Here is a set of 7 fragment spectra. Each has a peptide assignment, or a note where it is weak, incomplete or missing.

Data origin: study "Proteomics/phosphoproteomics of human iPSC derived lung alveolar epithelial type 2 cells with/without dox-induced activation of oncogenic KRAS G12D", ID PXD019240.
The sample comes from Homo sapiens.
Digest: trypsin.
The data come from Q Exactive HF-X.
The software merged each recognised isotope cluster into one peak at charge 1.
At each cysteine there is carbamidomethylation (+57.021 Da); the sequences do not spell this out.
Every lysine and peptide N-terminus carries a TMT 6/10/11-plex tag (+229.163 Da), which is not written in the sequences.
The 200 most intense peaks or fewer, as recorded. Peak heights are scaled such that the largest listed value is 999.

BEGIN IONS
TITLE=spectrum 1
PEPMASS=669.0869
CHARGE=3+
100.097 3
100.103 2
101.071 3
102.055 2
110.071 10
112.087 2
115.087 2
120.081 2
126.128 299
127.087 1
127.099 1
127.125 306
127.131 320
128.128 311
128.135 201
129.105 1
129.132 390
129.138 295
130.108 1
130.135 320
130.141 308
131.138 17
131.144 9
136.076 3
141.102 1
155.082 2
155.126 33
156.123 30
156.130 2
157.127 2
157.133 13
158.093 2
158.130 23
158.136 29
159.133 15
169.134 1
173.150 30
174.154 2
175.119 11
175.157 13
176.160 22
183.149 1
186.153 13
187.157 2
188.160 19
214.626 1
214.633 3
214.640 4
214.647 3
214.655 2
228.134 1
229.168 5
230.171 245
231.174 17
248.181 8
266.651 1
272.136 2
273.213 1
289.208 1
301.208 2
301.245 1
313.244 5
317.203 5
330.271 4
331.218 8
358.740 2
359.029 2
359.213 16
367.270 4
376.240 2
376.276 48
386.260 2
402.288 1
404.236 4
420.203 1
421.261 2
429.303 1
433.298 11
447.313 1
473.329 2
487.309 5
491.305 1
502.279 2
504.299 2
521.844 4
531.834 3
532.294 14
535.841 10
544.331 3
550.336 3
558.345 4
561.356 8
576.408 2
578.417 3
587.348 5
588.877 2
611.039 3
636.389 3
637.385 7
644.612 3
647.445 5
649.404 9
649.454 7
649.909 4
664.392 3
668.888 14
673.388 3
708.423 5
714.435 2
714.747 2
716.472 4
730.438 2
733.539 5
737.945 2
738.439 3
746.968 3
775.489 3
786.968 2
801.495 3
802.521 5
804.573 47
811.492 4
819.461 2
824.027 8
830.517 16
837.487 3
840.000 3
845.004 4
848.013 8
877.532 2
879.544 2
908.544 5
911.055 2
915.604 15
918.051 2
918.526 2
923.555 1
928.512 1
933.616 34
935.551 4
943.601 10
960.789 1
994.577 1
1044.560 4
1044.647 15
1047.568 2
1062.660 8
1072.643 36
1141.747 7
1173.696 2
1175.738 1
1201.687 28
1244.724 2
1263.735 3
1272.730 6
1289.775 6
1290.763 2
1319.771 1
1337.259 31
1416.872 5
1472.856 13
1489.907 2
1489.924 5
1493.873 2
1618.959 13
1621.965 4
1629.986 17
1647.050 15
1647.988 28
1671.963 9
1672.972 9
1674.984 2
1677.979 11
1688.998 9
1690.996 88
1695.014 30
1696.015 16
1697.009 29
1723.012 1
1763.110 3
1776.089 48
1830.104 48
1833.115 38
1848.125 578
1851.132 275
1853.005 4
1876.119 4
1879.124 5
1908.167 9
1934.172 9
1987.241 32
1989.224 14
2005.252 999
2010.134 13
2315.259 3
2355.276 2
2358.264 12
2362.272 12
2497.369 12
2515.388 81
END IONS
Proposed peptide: EKNLEEAKK
Est. probability: 0.90
Elemental formula: C78[13C]16H161N17[15N]4O25 | Monoisotopic mass: 2004.2391 Da | Mass error: -0.1 ppm | Matched intensity: 68% | Bond coverage: 8 of 8 | Source protein: Asparagine--tRNA ligase, cytoplasmic (NARS1, O43776) | Residues whose order the peaks leave open: none
Fragment matches:
2005.252  precursor
129.132  reporter
127.131  reporter
130.135  reporter
128.128  reporter
130.141  reporter
127.125  reporter
126.128  reporter
129.138  reporter
230.171  intact tag
128.135  reporter
376.276  y1
804.573  y3
1072.643  b5
933.616  y4
1201.687  b6
231.174  intact tag 13C
131.138  reporter
1629.986  b8
830.517  b3
359.213  b1
915.604  y4-H2O
1044.647  y5-H2O
1647.050  y8
943.601  b4
131.144  reporter
824.027  y8 2+
331.218  a1
1062.660  y5
1272.730  b7
1289.775  y7
733.539  y2
802.521  a3
367.270  y2 2+
716.472  b2
531.834  y5 2+
636.389  y7-H2O 2+
102.055  imm(E)
358.740  b2 2+
1244.724  a7
1173.696  a6
1175.738  y6

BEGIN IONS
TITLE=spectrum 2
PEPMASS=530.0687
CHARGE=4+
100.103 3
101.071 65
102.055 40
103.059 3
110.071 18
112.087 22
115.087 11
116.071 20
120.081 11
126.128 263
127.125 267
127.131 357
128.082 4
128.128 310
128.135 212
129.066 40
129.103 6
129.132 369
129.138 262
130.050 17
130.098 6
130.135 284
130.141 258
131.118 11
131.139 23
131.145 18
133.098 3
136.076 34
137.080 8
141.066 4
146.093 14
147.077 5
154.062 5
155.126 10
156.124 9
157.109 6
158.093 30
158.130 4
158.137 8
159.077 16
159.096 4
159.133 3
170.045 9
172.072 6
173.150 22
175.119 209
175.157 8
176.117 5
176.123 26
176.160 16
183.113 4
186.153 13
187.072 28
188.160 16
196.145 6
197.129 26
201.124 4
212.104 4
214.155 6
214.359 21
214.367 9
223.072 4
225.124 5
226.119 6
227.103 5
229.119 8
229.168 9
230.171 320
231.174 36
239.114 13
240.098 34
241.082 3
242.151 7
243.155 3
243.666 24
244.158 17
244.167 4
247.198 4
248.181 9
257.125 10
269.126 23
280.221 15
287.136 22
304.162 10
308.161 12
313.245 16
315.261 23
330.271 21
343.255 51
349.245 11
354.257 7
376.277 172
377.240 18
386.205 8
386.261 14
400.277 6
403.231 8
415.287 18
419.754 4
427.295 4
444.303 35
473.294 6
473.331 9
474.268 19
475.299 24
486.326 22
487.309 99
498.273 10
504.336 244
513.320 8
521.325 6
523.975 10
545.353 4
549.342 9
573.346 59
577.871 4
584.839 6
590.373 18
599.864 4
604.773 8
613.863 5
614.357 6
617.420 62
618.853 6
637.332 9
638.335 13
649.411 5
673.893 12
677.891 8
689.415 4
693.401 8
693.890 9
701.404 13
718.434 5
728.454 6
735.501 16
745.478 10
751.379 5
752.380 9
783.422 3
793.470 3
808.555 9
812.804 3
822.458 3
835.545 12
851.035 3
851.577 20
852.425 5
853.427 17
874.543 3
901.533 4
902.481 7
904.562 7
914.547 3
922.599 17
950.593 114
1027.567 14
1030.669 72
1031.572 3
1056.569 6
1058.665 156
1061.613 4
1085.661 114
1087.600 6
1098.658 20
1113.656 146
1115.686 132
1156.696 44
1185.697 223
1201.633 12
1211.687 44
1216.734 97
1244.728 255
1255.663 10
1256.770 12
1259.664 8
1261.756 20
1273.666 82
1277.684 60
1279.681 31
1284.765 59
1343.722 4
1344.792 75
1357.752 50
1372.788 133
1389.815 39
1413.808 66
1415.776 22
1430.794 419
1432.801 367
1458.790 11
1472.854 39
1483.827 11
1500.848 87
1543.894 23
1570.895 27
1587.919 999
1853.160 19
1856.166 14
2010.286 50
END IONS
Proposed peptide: LTEQKGEQQIQK
Est. probability: 0.99
Elemental formula: C84[13C]12H164N21[15N]3O28 | Monoisotopic mass: 2116.2461 Da | Mass error: -0.2 ppm | Matched intensity: 52% | Bond coverage: 11 of 11 | Source protein: FACT complex subunit SPT16 (SUPT16H, Q9Y5B9) | Residues whose order the peaks leave open: none
Fragment matches:
129.132  reporter
127.131  reporter
230.171  intact tag
128.128  reporter
130.135  reporter
127.125  reporter
126.128  reporter
129.138  reporter
130.141  reporter
1244.728  b7
504.336  y2
128.135  reporter
376.277  y1
1058.665  b5
1372.788  b8
1115.686  b6
487.309  y2-NH3
1216.734  a7
1500.848  b9
1344.792  a8
1030.669  a5
101.071  imm(Q)
617.420  y3
573.346  b3
343.255  b1
102.055  imm(E)
1472.854  a9
231.174  intact tag 13C
444.303  b2
315.261  a1
131.139  reporter
486.326  y2-H2O
1098.658  b6-NH3
131.145  reporter
244.158  y2-NH3 2+
701.404  b4
1483.827  b9-NH3
745.478  y4
549.342  b6-H2O 2+
677.891  b8-H2O 2+
728.454  y4-NH3
614.357  b7-NH3 2+
521.325  b5-NH3 2+
613.863  b7-H2O 2+
545.353  a3
103.059  imm(E) 13C

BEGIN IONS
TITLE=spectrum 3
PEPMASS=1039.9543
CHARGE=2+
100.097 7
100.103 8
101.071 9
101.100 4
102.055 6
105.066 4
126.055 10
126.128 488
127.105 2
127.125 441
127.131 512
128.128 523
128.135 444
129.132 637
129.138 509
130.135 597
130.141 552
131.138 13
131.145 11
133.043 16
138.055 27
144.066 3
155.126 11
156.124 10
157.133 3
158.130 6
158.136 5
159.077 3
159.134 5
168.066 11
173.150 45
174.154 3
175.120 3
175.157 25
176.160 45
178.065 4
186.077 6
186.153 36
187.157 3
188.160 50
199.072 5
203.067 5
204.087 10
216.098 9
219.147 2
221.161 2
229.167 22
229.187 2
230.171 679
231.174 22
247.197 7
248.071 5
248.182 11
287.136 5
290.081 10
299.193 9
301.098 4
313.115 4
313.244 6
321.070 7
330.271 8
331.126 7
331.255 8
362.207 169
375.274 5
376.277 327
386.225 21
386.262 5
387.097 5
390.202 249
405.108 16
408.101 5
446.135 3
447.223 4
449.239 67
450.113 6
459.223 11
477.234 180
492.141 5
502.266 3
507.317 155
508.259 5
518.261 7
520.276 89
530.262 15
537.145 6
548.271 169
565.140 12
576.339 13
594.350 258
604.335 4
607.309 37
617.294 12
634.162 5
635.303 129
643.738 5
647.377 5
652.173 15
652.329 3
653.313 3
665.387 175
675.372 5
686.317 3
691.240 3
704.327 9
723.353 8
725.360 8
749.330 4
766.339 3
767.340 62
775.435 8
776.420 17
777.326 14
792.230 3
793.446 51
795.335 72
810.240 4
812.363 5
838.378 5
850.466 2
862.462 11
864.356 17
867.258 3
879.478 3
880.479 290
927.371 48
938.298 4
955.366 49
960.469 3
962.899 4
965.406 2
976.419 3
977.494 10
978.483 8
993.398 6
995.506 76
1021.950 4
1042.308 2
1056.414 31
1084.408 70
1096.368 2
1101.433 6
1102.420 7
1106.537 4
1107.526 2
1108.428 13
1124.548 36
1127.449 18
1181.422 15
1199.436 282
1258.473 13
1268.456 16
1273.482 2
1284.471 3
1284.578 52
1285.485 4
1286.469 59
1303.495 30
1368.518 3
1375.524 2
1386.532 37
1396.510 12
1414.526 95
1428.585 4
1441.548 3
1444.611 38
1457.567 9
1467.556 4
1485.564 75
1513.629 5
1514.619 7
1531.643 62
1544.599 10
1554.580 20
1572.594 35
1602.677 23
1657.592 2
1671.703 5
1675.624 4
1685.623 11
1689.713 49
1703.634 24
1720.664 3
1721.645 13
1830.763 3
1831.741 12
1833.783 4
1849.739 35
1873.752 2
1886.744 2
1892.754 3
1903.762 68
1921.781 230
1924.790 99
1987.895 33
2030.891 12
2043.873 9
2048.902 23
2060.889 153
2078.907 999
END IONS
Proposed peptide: CSASCCEDSQASMK
Est. probability: 0.99
Elemental formula: C74[13C]8H137N21[15N]2O31S4 | Monoisotopic mass: 2077.8943 Da | Mass error: -0.1 ppm | Matched intensity: 88% | Bond coverage: 13 of 13 | Source protein: Protein FAM136A (FAM136A, Q96C01) | Residues whose order the peaks leave open: none
Fragment matches:
2078.907  precursor
230.171  intact tag
129.132  reporter
130.135  reporter
130.141  reporter
128.128  reporter
127.131  reporter
129.138  reporter
126.128  reporter
128.135  reporter
127.125  reporter
376.277  y1
880.479  y6
1199.436  b8
594.350  y3
390.202  b1
477.234  b2
665.387  y4
362.207  a1
548.271  b3
507.317  y2
635.303  b4
1414.526  b10
520.276  a3
995.506  y7
1485.564  b11
795.335  b5
1084.408  b7
449.239  a2
767.340  a5
1531.643  y11
1286.469  b9
1284.578  y9
793.446  y5
955.366  b6
1689.713  y13
927.371  a6
1444.611  y10
607.309  a4
1386.532  a10
1124.548  y8
1572.594  b12
1056.414  a7
1703.634  b13
1602.677  y12
231.174  intact tag 13C
1554.580  b12-H2O
776.420  y5-NH3
405.108  CED internal
133.043  imm(C(cam))
1268.456  b9-H2O
530.262  b3-H2O
1181.422  b8-H2O
777.326  b5-H2O
1258.473  a9
576.339  y3-H2O
131.138  reporter
565.140  CCED internal
1396.510  b10-H2O
617.294  b4-H2O
862.462  y6-H2O
131.145  reporter
1685.623  b13-H2O
459.223  b2-H2O
1544.599  a12
290.081  CE internal
977.494  y7-H2O
1457.567  a11
216.098  SQ internal
101.071  imm(Q)
978.483  y7-NH3
775.435  y5-H2O
321.070  CC internal
1514.619  y11-NH3
331.126  DSQ internal
450.113  CCE internal
537.145  SCCE internal
102.055  imm(E)
387.097  CED-H2O internal
492.141  CEDS internal
408.101  SCC internal
647.377  y4-H2O
1671.703  y13-H2O
248.071  SC internal
203.067  DS internal
287.136  SQA internal
1513.629  y11-H2O
313.115  DSQ-H2O internal
1467.556  b11-H2O
1106.537  y8-H2O
159.077  SA internal
1107.526  y8-NH3

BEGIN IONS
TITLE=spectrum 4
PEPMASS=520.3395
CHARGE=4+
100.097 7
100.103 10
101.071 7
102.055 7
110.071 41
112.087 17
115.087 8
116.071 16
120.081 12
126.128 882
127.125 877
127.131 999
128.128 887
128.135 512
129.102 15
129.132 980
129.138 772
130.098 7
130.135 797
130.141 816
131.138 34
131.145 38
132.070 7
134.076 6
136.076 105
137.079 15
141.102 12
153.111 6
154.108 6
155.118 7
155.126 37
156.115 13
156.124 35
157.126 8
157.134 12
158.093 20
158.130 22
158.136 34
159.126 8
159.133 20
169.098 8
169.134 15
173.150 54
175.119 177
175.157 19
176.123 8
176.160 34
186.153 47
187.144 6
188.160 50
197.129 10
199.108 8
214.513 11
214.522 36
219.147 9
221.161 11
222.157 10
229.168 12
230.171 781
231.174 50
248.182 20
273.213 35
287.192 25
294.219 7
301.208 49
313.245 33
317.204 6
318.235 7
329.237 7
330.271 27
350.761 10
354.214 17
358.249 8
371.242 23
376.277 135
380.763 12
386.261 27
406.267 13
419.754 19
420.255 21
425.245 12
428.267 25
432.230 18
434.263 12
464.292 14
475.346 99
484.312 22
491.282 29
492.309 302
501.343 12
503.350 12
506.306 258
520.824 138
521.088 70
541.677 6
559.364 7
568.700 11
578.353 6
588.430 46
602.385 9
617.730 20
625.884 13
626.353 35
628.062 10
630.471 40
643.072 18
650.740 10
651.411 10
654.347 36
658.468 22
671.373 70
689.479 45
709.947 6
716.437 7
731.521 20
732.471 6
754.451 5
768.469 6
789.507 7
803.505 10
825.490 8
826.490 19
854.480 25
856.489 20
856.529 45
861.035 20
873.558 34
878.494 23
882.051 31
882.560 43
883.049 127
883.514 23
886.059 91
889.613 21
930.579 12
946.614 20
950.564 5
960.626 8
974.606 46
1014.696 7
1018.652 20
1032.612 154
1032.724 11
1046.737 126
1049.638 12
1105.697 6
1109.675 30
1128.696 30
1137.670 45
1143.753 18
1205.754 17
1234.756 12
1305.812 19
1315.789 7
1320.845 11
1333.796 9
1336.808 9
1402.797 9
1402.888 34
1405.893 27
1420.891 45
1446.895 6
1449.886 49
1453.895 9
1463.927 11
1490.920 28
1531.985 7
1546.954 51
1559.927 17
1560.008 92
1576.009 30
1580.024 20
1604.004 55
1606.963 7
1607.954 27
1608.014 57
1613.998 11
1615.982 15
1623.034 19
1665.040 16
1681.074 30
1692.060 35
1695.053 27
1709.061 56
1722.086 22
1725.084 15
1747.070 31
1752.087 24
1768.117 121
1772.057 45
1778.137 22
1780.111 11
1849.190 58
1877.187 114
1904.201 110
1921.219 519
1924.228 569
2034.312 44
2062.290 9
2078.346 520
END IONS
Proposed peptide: AKTGTDKTLVK
Est. probability: 0.90
Elemental formula: C82[13C]16H172N18[15N]4O25 | Monoisotopic mass: 2077.3282 Da | Mass error: +0.3 ppm | Matched intensity: 63% | Bond coverage: 7 of 10 | Source protein: Coactosin-like protein (COTL1, Q14019) | Residues whose order the peaks leave open: T3-D6
Fragment matches:
127.131  reporter
129.132  reporter
128.128  reporter
126.128  reporter
127.125  reporter
130.141  reporter
130.135  reporter
230.171  intact tag
129.138  reporter
2078.346  precursor
128.135  reporter
1032.612  b6
376.277  y1
1046.737  y5
475.346  y2
1604.004  b9
231.174  intact tag 13C
301.208  b1
588.430  y3
1420.891  y9
689.479  y4
630.471  a2
131.145  reporter
273.213  a1
131.138  reporter
1576.009  a9
1490.920  b8
1778.137  y10
658.468  b2
731.521  a3
1143.753  y6-H2O
651.411  y8-H2O 2+

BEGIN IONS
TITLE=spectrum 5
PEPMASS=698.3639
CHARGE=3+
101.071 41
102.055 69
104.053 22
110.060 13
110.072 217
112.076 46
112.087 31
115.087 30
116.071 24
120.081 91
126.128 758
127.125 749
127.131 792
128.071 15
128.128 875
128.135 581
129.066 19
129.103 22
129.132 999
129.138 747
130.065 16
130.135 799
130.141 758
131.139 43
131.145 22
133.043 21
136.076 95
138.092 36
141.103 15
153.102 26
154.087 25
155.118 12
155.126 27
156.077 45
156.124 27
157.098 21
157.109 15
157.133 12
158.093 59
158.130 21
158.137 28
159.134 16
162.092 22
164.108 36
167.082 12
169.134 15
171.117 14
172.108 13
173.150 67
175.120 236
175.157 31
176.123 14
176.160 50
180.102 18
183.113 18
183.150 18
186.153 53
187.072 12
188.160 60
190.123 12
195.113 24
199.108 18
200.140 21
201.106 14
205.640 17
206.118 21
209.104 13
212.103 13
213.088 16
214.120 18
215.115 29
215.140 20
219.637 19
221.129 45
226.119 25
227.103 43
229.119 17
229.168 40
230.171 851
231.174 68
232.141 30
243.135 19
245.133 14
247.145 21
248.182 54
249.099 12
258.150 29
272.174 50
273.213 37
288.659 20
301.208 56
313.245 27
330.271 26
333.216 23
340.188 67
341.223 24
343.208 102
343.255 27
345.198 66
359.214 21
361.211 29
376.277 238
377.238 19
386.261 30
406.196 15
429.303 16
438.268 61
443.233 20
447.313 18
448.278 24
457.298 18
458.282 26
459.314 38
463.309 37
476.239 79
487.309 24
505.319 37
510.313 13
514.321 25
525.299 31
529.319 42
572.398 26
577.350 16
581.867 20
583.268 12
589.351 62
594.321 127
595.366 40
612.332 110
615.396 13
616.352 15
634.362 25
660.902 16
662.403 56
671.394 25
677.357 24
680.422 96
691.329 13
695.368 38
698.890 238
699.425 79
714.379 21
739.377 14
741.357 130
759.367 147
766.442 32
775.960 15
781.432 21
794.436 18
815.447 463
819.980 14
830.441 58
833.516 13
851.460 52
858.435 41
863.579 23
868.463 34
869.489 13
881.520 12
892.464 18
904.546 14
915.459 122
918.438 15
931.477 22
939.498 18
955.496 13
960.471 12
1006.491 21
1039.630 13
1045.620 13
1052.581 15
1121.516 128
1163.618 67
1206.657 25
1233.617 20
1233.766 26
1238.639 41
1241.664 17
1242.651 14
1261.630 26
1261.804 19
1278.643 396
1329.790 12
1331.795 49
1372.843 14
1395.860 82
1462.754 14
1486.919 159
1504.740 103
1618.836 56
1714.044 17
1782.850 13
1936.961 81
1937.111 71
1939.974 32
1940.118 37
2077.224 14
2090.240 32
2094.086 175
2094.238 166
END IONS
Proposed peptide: MDTNKDDPELMLGR
Est. probability: 0.99
Elemental formula: C82[13C]8H151N21[15N]2O29S2 | Monoisotopic mass: 2092.0699 Da | Mass error: +0.0 ppm | Matched intensity: 61% | Bond coverage: 8 of 13 | Source protein: Serine/threonine-protein kinase mTOR (MTOR, P42345) | Residues whose order the peaks leave open: T3-N4, K5-D6, P8-E9, L10-L12
Fragment matches:
129.132  reporter
128.128  reporter
230.171  intact tag
130.135  reporter
127.131  reporter
126.128  reporter
130.141  reporter
127.125  reporter
129.138  reporter
128.135  reporter
815.447  y7
1278.643  b7
175.120  y1
1504.740  b9
476.239  b2
102.055  imm(E)
231.174  intact tag 13C
1163.618  b6
340.188  PEL internal
589.351  y5
158.093  y1-NH3
131.139  reporter
858.435  y13-NH3 2+
112.087  imm(R-NH3)
232.141  y2
215.115  y2-NH3
361.211  b1
333.216  a1
931.477  b12 2+
104.053  imm(M)
131.145  reporter
157.109  y1-H2O
176.123  y1 13C
691.329  b4

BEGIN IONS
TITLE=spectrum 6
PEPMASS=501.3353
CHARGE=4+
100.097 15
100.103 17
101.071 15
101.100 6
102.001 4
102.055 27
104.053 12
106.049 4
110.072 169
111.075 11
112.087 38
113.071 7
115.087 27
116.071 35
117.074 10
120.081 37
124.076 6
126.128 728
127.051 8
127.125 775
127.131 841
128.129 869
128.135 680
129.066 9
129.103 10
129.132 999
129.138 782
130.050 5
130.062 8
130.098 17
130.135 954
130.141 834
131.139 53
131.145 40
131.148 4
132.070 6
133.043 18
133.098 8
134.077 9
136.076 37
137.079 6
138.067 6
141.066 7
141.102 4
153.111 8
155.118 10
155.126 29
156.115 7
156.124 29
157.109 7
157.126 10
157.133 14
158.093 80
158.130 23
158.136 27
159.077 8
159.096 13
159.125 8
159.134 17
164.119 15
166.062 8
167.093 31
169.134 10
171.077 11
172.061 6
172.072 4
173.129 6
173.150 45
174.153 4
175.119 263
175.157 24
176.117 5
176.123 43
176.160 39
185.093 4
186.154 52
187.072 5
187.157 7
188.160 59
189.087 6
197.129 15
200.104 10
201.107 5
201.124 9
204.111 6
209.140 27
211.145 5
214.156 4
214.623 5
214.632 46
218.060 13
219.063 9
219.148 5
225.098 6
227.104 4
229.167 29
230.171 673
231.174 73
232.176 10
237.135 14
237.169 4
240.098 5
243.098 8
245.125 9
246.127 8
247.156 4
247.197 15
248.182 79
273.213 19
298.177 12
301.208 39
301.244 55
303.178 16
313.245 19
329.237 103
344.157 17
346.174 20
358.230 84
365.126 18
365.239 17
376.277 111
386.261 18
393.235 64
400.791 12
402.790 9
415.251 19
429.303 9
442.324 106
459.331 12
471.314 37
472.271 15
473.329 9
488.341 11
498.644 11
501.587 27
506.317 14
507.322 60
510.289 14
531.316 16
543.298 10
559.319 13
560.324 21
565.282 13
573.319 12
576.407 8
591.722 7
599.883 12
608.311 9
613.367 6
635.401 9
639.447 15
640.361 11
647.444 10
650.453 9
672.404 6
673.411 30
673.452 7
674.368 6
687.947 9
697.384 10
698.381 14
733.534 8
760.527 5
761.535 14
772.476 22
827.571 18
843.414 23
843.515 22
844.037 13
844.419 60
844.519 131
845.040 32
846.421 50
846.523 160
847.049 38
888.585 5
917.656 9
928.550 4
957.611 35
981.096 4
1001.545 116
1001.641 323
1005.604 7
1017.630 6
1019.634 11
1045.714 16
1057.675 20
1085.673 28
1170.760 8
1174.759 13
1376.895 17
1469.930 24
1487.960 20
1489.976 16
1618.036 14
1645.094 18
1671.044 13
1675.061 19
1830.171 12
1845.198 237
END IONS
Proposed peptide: QLKEQLAKK
Est. probability: 0.90
Elemental formula: C80[13C]16H168N18[15N]4O22 | Monoisotopic mass: 2001.3122 Da | Mass error: -0.0 ppm | Matched intensity: 67% | Bond coverage: 8 of 8 | Source protein: Nuclear mitotic apparatus protein 1 (NUMA1, Q14980) | Residues whose order the peaks leave open: none
Fragment matches:
129.132  reporter
130.135  reporter
128.129  reporter
127.131  reporter
130.141  reporter
129.138  reporter
127.125  reporter
126.128  reporter
128.135  reporter
230.171  intact tag
376.277  y1
358.230  b1
231.174  intact tag 13C
131.139  reporter
131.145  reporter
471.314  b2
957.611  b4
1085.673  b5
102.055  imm(E)
1057.675  a5
1645.094  y8
1045.714  y5
101.071  imm(Q)
1174.759  y6
459.331  y4 2+
599.883  b6 2+
232.176  intact tag 13C2
635.401  b7 2+
402.790  y3 2+
917.656  y4
733.534  y2
131.148  reporter

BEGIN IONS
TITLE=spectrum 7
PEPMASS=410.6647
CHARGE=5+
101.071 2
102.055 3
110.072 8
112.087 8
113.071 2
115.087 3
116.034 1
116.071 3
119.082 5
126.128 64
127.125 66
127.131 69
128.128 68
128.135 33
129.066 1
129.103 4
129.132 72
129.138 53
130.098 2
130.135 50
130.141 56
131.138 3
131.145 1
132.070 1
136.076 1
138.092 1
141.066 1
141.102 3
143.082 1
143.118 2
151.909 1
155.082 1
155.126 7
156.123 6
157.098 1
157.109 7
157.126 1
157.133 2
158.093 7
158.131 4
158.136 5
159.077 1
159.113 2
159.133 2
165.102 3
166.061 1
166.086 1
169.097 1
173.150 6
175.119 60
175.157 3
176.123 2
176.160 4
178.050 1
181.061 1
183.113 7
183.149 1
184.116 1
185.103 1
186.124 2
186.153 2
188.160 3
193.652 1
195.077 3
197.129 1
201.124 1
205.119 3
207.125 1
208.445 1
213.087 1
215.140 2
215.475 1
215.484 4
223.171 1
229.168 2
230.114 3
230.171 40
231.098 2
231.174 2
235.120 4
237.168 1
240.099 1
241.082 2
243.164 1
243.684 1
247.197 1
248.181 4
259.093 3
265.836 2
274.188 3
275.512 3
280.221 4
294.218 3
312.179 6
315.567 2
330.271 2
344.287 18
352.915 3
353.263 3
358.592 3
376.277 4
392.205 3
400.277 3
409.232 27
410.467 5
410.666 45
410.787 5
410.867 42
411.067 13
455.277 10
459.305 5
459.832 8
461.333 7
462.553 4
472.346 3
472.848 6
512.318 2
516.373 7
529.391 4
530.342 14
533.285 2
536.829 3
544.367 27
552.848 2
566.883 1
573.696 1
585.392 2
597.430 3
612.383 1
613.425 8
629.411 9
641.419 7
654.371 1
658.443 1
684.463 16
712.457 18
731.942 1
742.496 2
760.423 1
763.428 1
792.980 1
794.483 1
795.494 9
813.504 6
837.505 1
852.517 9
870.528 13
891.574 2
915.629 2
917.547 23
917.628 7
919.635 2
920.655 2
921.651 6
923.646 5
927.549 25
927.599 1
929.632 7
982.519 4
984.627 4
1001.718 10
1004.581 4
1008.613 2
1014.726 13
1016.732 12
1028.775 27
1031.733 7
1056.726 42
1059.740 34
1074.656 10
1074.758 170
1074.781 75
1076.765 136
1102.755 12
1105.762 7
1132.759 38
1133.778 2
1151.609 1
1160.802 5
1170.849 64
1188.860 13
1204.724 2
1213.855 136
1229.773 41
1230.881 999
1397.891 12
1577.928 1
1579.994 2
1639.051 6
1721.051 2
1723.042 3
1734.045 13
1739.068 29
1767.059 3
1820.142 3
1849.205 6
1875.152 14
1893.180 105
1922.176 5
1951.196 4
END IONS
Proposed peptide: KTKSSM(ox)LPPK
Est. probability: 0.45
Fragment matches:
129.132  reporter
127.131  reporter
128.128  reporter
127.125  reporter
126.128  reporter
130.141  reporter
129.138  reporter
130.135  reporter
410.666  precursor 5+
410.867  precursor 5+ 13C
230.171  intact tag
1132.759  b4
128.135  reporter
917.547  y6
411.067  precursor 5+ 13C2
1004.581  y7
376.277  y1
294.218  b1 2+
131.138  reporter
231.174  intact tag 13C
566.883  b4 2+
237.168  y2 2+
131.145  reporter
837.505  b9 2+
731.942  y9 2+